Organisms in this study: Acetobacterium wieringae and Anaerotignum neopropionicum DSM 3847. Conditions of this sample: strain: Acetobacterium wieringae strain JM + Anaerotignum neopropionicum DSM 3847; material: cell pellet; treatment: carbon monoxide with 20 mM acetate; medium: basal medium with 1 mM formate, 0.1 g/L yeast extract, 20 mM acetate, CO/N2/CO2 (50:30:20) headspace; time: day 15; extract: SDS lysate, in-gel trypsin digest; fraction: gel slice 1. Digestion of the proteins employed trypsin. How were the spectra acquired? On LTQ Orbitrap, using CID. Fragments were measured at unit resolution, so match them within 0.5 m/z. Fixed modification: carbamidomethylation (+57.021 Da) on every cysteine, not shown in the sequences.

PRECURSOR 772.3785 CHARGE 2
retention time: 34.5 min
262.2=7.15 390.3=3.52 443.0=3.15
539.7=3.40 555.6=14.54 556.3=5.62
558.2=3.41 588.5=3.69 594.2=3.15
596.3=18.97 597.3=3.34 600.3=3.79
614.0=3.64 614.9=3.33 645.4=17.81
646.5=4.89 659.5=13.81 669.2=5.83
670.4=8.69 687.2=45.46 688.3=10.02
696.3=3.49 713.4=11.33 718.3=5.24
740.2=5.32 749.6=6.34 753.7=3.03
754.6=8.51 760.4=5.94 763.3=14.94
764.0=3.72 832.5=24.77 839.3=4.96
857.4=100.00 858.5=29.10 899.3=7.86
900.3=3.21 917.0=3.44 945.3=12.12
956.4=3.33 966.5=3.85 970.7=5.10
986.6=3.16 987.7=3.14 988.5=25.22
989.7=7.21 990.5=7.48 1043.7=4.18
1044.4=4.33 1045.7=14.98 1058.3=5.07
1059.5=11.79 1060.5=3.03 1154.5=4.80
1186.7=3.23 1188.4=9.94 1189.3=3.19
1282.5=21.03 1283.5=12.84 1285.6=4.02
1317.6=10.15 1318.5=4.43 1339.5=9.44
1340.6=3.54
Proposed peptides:
* LLEEAMPDGPTKGW	99%
Mods: none; Precursor mass error: +2.3 ppm; Matched intensity: 67%; Backbone bonds with an ion: 11 of 13; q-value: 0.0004; Measured neutral mass: 1542.742 Da; Order not fixed by the main ion series: P10-T11
Peak annotations: {"y2": 262.2, "y3": 390.3, "b5": 556.3, "y6": 645.4, "y6 isotope": 646.5, "y12²⁺": 659.5, "b6-H2O": 669.2, "b13²⁺": 670.4, "b6": 687.2, "b6 isotope": 688.3, "y7": 760.4, "parent-H2O²⁺": 763.3, "y8-H2O": 839.3, "y8": 857.4, "y8 isotope": 858.5, "b8": 899.3, "b8 isotope": 900.3, "b9": 956.4, "y9": 988.5, "y9 isotope": 989.7, "y10": 1059.5, "y10 isotope": 1060.5, "b11": 1154.5, "y11": 1188.4, "y11 isotope": 1189.3, "b12": 1282.5, "b12 isotope": 1283.5, "y12": 1317.6, "y12 isotope": 1318.5, "b13": 1339.5, "b13 isotope": 1340.6}